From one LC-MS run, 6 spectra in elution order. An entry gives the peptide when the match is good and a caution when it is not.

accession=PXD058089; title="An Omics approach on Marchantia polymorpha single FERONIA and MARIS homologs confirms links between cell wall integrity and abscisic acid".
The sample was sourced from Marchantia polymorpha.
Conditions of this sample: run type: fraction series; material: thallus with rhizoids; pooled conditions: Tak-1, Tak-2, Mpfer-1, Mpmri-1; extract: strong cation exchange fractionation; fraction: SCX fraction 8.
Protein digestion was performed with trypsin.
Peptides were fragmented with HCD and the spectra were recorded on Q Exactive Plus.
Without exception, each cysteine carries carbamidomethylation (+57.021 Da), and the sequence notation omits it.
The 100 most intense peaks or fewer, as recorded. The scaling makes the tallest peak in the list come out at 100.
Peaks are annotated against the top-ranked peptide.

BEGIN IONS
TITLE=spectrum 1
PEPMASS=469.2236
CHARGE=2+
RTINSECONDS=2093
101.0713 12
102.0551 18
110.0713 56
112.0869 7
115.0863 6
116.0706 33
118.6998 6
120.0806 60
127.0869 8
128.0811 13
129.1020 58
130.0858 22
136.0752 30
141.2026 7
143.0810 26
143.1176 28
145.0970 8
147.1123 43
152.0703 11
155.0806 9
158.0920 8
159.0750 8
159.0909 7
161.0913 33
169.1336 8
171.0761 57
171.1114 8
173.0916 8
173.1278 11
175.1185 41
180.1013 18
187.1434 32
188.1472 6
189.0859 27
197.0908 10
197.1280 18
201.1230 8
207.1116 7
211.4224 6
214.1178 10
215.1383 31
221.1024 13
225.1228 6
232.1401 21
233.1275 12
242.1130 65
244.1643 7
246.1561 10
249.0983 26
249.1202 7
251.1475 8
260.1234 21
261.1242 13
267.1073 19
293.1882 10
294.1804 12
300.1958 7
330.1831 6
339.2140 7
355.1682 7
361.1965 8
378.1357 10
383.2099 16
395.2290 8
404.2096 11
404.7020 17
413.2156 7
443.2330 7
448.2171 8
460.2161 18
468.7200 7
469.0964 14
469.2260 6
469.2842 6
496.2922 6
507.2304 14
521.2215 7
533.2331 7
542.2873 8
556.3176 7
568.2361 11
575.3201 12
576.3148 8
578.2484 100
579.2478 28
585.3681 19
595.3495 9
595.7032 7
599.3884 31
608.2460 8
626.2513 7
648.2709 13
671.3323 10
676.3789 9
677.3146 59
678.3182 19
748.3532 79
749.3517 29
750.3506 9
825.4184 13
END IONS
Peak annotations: y1 (175.1185), y2 (361.1965), y3 (521.2215), y4 (578.2484), y5 (677.3146), y6 (748.3532), b2 (189.0859), b3 (260.1234), y1-NH3 (158.0920), b2-H2O (171.0761), b3-H2O (242.1130), a2 (161.0913), prec 2+ (468.7200), Imm-R-NH3 (112.0869), Imm-W (159.0909), prec 2+ M+1 (469.2260), y4 M+1 (579.2478), y5 M+1 (678.3182), y6 M+1 (749.3517), y6 M+2 (750.3506)
Candidate sequences:
* STAVGCWR via the M+1 peak, 99%
PTMs: only the fixed ones | Calculated monoisotopic mass: 935.4283 Da

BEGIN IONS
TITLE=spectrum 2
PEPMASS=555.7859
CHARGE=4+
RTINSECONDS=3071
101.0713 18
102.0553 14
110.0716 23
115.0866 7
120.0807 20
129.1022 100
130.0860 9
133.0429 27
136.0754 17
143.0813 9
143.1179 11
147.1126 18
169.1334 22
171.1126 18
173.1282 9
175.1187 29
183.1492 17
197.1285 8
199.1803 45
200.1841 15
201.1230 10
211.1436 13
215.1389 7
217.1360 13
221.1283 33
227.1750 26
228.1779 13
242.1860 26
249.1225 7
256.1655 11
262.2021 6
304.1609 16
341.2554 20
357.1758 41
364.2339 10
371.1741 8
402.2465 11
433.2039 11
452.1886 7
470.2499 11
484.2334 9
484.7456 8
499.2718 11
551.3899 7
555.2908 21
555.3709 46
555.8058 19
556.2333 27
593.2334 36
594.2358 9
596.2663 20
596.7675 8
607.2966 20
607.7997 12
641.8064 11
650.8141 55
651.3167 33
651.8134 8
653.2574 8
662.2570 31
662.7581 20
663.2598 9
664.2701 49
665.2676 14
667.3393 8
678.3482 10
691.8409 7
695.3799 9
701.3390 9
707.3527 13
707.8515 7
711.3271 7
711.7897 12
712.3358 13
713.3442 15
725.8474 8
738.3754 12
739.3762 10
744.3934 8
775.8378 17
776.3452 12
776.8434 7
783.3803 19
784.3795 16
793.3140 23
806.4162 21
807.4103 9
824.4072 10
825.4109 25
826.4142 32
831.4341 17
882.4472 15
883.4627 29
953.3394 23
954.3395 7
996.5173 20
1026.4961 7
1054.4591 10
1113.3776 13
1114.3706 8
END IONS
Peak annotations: y1 (175.1187), y3 (402.2465), y6 (744.3934), y7 (831.4341), y8 2+ (484.7456), y11 2+ (607.2966), y12 2+ (650.8141), y13 2+ (707.3527), b2 (227.1750), b3 (364.2339), b7 (678.3482), b8 (806.4162), b15 2+ (738.3754), y4-H2O (499.2718), y12-H2O 2+ (641.8064), a2 (199.1803), DQL internal (357.1758), Imm-Q (101.0713), Imm-H (110.0716), a2 M+1 (200.1841), y11 2+ M+1 (607.7997), y12 2+ M+1 (651.3167), y12 2+ M+2 (651.8134), y13 2+ M+1 (707.8515)
Candidate sequences:
* LIHAGADQLSGSTHSQVDLNR via the M+1 peak, 99%
PTMs: none | Calculated monoisotopic mass: 2218.1091 Da

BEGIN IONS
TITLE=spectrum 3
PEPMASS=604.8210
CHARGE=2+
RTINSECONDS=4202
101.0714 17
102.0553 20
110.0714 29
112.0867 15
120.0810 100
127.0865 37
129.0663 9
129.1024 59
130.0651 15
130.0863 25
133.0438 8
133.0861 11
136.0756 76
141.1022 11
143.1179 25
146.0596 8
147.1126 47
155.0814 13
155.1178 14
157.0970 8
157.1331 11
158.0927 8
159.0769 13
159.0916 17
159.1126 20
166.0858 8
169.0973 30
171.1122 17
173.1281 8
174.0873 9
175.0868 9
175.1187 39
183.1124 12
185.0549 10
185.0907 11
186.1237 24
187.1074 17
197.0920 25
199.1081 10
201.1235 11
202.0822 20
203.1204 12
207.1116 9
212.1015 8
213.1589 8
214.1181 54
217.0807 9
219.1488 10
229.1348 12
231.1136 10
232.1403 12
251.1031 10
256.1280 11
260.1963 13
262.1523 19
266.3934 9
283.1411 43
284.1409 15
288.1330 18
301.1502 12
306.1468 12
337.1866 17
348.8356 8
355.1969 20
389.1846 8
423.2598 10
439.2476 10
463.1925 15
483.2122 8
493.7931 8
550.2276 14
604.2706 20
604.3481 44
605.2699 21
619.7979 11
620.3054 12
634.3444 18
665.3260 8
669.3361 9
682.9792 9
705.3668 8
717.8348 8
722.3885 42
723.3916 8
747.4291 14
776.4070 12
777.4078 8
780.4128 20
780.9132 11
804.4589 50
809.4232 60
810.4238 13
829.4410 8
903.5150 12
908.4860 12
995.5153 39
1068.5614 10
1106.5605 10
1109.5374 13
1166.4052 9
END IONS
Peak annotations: y1 (147.1126), y2 (260.1963), y3 (423.2598), y5 (722.3885), y6 (809.4232), y7 (908.4860), y8 (995.5153), b2 (214.1181), b3 (301.1502), y1-H2O (129.1024), y1-NH3 (130.0863), b2-NH3 (197.0920), b3-H2O (283.1411), a2 (186.1237), SPW(ox)Y internal (550.2276), Imm-Y (136.0756), Imm-W (159.0916), y5 M+1 (723.3916), y6 M+1 (810.4238)
Candidate sequences:
* VNSVSPW(ox)YIK, 65%
* VNSVSP(ox)WYIK, 10%

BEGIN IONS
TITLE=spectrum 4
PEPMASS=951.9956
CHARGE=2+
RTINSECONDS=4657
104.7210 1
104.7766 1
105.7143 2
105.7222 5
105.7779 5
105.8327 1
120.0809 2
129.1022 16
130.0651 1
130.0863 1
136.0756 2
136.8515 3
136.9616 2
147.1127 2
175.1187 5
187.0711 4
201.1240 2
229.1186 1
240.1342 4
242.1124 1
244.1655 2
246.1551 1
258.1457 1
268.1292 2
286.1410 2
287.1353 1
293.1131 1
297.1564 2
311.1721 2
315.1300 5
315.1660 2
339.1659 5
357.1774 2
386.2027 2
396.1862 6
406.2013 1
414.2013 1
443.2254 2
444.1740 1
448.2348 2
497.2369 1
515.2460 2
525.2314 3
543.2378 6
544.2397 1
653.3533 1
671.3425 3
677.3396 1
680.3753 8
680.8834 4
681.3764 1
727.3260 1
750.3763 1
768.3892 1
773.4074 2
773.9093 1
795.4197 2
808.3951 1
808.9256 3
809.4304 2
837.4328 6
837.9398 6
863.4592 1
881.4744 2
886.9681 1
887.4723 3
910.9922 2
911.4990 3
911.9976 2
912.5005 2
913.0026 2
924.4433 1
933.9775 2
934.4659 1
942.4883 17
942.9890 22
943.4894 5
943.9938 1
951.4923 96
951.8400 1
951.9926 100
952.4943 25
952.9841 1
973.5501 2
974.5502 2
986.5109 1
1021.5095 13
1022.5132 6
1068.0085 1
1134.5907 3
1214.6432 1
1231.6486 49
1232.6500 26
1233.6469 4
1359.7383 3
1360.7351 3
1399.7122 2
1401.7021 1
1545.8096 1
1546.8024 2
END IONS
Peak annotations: y1 (175.1187), y2 (246.1551), y4 (448.2348), y7 (795.4197), y8 (924.4433), y9 (1021.5095), y10 (1134.5907), y11 (1231.6486), y12 (1359.7383), y12 2+ (680.3753), y14 (1545.8096), y14 2+ (773.4074), y15 2+ (808.9256), y16 2+ (837.4328), y17 2+ (886.9681), b2 (229.1186), b3 (286.1410), b4 (357.1774), b5 (414.2013), b6 (543.2378), b7 (671.3425), b8 (768.3892), b9 (881.4744), y6-NH3 (677.3396), y11-NH3 (1214.6432), b3-H2O (268.1292), b4-H2O (339.1659), b5-H2O (396.1862), b6-H2O (525.2314), b8-H2O (750.3763), b9-H2O (863.4592), a2 (201.1240), a3 (258.1457), a5 (386.2027), a6 (515.2460), prec-H2O 2+ (942.4883), prec 2+ (951.4923), GE internal (187.0711), GEK-H2O internal (297.1564), GAGE internal (315.1300), GEK internal (315.1660), Imm-F (120.0809), b6 M+1 (544.2397), y12 2+ M+1 (680.8834), y14 2+ M+1 (773.9093), y15 2+ M+1 (809.4304), y16 2+ M+1 (837.9398), y17 2+ M+1 (887.4723), prec-H2O 2+ M+1 (942.9890), prec-H2O 2+ M+2 (943.4894), prec-H2O 2+ M+3 (943.9938), prec 2+ M+1 (951.9926), prec 2+ M+2 (952.4943), y9 M+1 (1022.5132), y11 M+1 (1232.6500), y11 M+2 (1233.6469), y12 M+1 (1360.7351), y14 M+1 (1546.8024)
Candidate sequences:
* EVGAGEKPLPETFVAMAR via the M+1 peak, 99%
PTMs: none | Calculated monoisotopic mass: 1900.9717 Da

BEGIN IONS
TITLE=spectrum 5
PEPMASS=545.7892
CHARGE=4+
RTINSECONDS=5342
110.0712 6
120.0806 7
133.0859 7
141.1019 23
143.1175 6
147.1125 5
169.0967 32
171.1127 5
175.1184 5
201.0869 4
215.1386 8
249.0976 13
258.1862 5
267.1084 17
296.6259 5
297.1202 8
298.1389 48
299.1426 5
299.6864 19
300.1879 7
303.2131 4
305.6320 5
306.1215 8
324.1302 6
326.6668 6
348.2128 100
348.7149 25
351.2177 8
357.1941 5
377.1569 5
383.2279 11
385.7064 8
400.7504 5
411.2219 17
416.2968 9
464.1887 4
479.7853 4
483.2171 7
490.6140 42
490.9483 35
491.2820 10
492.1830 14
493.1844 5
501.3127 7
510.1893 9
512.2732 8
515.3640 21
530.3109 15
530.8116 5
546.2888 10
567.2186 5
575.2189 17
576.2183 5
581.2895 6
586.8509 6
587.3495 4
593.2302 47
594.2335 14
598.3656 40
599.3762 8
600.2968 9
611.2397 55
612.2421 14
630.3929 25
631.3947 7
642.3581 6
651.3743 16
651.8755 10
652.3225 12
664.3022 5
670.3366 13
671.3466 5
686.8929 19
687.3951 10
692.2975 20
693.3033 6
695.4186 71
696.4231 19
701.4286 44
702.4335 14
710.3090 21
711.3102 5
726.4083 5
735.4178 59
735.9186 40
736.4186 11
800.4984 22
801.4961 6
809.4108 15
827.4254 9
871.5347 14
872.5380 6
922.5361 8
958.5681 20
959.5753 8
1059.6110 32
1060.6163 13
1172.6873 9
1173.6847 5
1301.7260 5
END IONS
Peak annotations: y1 (147.1125), y2 (303.2131), y3 (416.2968), y4 (515.3640), y4 2+ (258.1862), y5 (630.3929), y6 (701.4286), y6 2+ (351.2177), y7 (800.4984), y7 2+ (400.7504), y8 (871.5347), y9 (958.5681), y9 2+ (479.7853), y10 (1059.6110), y10 2+ (530.3109), y11 (1172.6873), y11 2+ (586.8509), y12 (1301.7260), y12 2+ (651.3743), y13 2+ (686.8929), y14 2+ (735.4178), y14 3+ (490.6140), b2 (267.1084), b3 (324.1302), b5 (510.1893), b6 (611.2397), b6 2+ (306.1215), b7 (710.3090), y14-H2O 2+ (726.4083), b2-H2O (249.0976), b4-H2O (377.1569), b5-H2O (492.1830), b6-H2O (593.2302), b6-H2O 2+ (297.1202), b7-H2O (692.2975), PA-CO internal (141.1019), AV-CO internal (143.1175), PA internal (169.0967), AV internal (171.1127), AE internal (201.0869), IT internal (215.1386), PAE internal (298.1389), PAEI internal (411.2219), PAEIT internal (512.2732), Imm-H (110.0712), PAE internal M+1 (299.1426), y14 3+ M+1 (490.9483), y14 3+ M+2 (491.2820), b5-H2O M+1 (493.1844), y10 2+ M+1 (530.8116), y11 2+ M+1 (587.3495), b6-H2O M+1 (594.2335), b6 M+1 (612.2421), y5 M+1 (631.3947), y12 2+ M+1 (651.8755), y13 2+ M+1 (687.3951), b7-H2O M+1 (693.3033), y6 M+1 (702.4335), b7 M+1 (711.3102), y14 2+ M+1 (735.9186), y14 2+ M+2 (736.4186), y7 M+1 (801.4961), y8 M+1 (872.5380), y9 M+1 (959.5753), y10 M+1 (1060.6163), y11 M+1 (1173.6847)
Candidate sequences:
* EHGADTVPAEITSAVADVLRK via the M+1 peak, 99%
PTMs: none | Calculated monoisotopic mass: 2178.1281 Da

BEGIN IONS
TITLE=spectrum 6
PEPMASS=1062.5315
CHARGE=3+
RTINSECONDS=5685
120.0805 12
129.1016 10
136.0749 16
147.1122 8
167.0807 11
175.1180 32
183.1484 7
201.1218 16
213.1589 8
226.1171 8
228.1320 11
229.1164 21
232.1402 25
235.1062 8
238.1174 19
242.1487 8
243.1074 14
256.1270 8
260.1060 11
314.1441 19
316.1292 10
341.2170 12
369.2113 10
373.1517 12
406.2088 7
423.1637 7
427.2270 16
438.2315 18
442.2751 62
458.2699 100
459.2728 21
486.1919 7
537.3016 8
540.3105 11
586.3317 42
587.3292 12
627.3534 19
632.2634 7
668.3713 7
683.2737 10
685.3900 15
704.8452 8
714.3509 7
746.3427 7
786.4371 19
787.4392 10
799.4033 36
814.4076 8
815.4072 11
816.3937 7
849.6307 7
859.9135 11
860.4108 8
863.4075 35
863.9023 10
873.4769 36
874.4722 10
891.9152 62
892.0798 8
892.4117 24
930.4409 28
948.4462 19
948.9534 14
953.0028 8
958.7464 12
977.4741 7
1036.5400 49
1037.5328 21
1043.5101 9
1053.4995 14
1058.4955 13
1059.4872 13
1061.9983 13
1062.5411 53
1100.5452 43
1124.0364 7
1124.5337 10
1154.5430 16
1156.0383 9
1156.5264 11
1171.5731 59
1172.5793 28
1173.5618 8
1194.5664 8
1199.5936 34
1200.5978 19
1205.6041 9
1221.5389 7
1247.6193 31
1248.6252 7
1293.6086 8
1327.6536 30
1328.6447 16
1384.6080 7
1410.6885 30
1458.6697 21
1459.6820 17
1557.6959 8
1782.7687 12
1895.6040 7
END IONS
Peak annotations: y1 (175.1180), y4 (458.2699), y5 (586.3317), y6 (685.3900), y7 (786.4371), y8 (873.4769), y9 (1036.5400), y10 (1199.5936), y11 (1327.6536), y12 (1458.6697), b2 (243.1074), b3 (314.1441), b4 (427.2270), b5 (540.3105), b6 (668.3713), b7 (815.4072), b9 (1058.4955), b10 (1171.5731), b10-NH3 (1154.5430), PSA-H2O internal (238.1174), PSA internal (256.1270), IPSA internal (369.2113), Imm-Y (136.0749), y4 M+1 (459.2728), y7 M+1 (787.4392), y8 M+1 (874.4722), b10 M+1 (1172.5793), y10 M+1 (1200.5978), y12 M+1 (1459.6820)
Candidate sequences:
* NQALLQM(ox)QDIPSAISVMQYYSTVQPSVR via the M+2 peak, 99%
PTMs: oxidation on M7 | Calculated monoisotopic mass: 3182.5740 Da